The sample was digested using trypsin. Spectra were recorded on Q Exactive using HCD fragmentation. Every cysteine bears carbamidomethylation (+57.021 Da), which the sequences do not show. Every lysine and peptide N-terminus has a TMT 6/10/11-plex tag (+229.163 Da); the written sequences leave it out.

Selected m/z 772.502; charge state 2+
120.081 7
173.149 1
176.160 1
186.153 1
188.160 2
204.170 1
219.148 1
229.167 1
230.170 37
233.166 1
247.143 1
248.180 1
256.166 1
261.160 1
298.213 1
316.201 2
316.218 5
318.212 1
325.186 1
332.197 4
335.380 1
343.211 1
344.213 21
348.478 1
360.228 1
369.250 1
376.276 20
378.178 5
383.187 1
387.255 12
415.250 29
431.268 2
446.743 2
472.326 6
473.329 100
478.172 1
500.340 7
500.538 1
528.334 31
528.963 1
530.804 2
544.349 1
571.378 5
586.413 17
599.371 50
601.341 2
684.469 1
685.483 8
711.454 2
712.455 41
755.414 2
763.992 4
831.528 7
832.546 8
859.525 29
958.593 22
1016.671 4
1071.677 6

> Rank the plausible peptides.
NALALFVLPK (prob. 99%)

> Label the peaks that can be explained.
120.081 -> imm. F, 219.148 -> internal FV-CO, 230.170 -> intact tag, 233.166 -> internal LF-CO, 247.143 -> internal FV, 256.166 -> internal ALA, 261.160 -> internal LF, 298.213 -> internal LAL, 316.218 -> a1, 332.197 -> internal ALF, 344.213 -> b1, 360.228 -> internal LFV, 369.250 -> internal ALAL, 376.276 -> y1, 387.255 -> a2, 415.250 -> b2, 431.268 -> internal ALFV, 473.329 -> y2, 500.340 -> a3, 528.334 -> b3, 571.378 -> a4, 586.413 -> y3, 599.371 -> b4, 685.483 -> y4, 712.455 -> b5, 763.992 -> precursor-NH3++, 831.528 -> a6, 832.546 -> y5, 859.525 -> b6, 958.593 -> b7, 1016.671 -> y7, 1071.677 -> b8

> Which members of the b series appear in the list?
b1, b2, b3, b4, b5, b6, b7 and b8.